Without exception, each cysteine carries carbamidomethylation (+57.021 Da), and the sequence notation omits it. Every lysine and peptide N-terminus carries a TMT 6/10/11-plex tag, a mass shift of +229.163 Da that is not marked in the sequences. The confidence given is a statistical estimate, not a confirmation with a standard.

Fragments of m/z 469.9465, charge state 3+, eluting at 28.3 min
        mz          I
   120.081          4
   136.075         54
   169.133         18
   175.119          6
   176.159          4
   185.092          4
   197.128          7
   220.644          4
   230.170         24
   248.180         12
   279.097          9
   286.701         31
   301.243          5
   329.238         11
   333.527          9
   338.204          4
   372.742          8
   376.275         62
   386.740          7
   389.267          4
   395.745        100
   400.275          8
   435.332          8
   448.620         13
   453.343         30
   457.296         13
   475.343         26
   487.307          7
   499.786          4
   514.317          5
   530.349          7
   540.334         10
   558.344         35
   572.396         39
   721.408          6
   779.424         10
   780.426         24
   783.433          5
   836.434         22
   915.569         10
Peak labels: 376.275: y(1) | 475.343: y(2) | 572.396: y(3) | 286.701: y(3)^2+ | 329.238: b(1) | 400.275: b(2) | 457.296: b(3) | 558.344: b(4) | 721.408: b(5) | 836.434: b(6) | 540.334: b(4)-H2O | 301.243: a(1) | 530.349: a(4) | 169.133: int PV-CO | 197.128: int PV | 279.097: int YD | 136.075: Y immonium | 230.170: whole tag
Peptide candidates:
#1 VAGTYDPVK, high, 99%
Mods: only the fixed ones
Calculated mass: 1406.8175 Da
Bond coverage: 8 of 8
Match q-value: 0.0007
Order not shown by the fragments: none

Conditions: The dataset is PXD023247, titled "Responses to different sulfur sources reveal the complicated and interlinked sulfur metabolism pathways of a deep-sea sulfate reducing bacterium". Organism of origin: Oceanidesulfovibrio marinus. The sample: run type: fraction series; strain: CS1; material: cells. The digest was prepared with trypsin. Mass spectrometer: Q Exactive Plus. Fragmentation method: HCD.